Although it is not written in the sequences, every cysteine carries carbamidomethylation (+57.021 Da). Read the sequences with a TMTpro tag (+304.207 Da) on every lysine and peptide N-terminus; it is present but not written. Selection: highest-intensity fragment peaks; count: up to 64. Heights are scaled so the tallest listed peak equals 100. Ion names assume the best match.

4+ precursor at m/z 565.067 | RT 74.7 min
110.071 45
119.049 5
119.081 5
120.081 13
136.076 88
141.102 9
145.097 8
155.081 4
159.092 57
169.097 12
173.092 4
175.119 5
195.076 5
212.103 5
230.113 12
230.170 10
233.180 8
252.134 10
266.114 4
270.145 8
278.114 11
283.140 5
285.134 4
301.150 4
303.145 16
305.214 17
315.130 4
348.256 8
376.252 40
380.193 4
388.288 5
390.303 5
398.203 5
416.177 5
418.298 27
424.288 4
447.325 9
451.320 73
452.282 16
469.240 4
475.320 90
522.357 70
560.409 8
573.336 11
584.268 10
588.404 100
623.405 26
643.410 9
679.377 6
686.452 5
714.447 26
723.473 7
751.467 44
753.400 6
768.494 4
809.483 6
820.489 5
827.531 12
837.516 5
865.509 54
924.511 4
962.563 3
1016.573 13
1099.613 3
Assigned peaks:
| m/z | ion |
|---|---|
| 136.08 | immonium Y |
| 141.10 | internal PA-CO |
| 145.10 | internal AT-CO |
| 155.08 | internal AT-H2O |
| 159.09 | immonium W |
| 169.10 | internal PA |
| 173.09 | internal AT |
| 212.10 | internal NP |
| 230.11 | internal TQ |
| 252.13 | internal PAT-H2O |
| 270.15 | internal PAT |
| 278.11 | internal YN |
| 283.14 | internal NPA |
| 301.15 | internal ATQ |
| 305.21 | cleaved tag |
| 315.13 | internal QAD |
| 348.26 | a1 |
| 376.25 | b1 |
| 398.20 | internal PATQ |
| 416.18 | internal TQAD |
| 447.33 | a2 |
| 451.32 | y1 |
| 469.24 | internal PATQA |
| 475.32 | b2 |
| 522.36 | y2 |
| 560.41 | a3 |
| 584.27 | internal PATQAD |
| 588.40 | b3 |
| 623.41 | y3 |
| 723.47 | a4 |
| 751.47 | b4 |
| 809.48 | y4 |
| 837.52 | a5 |
| 865.51 | b5 |
| 924.51 | y5 |
| 962.56 | b6 |
| 1016.57 | b7-NH3 |
Suggested sequence: AVIYNPATQADWTAK, 99%
Modifications: only the fixed ones; Molecular formula: C91[13C]14H163N21[15N]4O29; Calculated mass: 2256.2400 Da; From protein: Myosin-10 (Myh10, Q9JLT0); Taxon: Rattus norvegicus; Precursor neutral mass: 2256.239 Da; Residues the ladder does not order: A7-A10

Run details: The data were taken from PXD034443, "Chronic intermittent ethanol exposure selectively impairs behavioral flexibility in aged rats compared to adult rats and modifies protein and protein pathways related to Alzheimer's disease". The material is from Rattus norvegicus. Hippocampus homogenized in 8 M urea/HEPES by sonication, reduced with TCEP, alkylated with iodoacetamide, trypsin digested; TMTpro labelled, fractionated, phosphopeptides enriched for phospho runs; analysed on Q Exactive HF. The sample: material: hippocampus; time: aged (70 weeks old at start); tmt mix: ethanol gavage and water gavage rats; fraction: 10. The proteins were cleaved with trypsin. Tandem mass spectra were obtained on Q Exactive HF.